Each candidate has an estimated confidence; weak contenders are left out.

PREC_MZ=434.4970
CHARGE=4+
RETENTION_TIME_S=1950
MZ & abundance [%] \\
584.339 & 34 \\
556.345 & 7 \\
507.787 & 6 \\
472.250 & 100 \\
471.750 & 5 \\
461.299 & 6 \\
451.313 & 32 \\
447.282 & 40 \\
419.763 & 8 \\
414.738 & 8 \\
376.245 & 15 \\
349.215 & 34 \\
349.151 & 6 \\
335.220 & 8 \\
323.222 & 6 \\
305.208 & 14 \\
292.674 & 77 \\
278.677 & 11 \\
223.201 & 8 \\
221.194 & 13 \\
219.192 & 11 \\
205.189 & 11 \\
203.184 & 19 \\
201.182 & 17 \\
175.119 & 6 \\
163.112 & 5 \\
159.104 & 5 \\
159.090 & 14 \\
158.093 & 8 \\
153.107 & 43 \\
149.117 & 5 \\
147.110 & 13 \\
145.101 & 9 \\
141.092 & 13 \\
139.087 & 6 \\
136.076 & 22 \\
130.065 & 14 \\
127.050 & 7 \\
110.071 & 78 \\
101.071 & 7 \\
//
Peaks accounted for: {"110.071": "H immonium", "292.674": "b3²⁺", "305.208": "tag ion", "349.215": "b4²⁺", "376.245": "b1", "414.738": "b5²⁺", "447.282": "b2", "451.313": "y1", "472.250": "b6²⁺", "556.345": "a3", "584.339": "b3"}
Best hit: [iTRAQ8plex]-AAHIMDVAGNK[iTRAQ8plex] (99%)
Chemical formula: C61[13C]14H127N21[15N]2O21S | Share of listed intensity explained: 58% | Backbone bonds with an ion: 7 of 10 | From protein: Acyl-CoA dehydrogenase family member 11 (LOC102182159, A0A452EFK1) | Organism: Capra hircus | Order taken from the database: V7-N10

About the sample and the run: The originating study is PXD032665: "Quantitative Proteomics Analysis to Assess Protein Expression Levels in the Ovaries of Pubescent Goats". Sample species: Capra hircus. The sample: strain: Anhui white goat; material: ovary; itraq mix: prepubertal and pubertal ovaries. Proteins were cut into peptides with trypsin. Spectrometer: Q Exactive HF.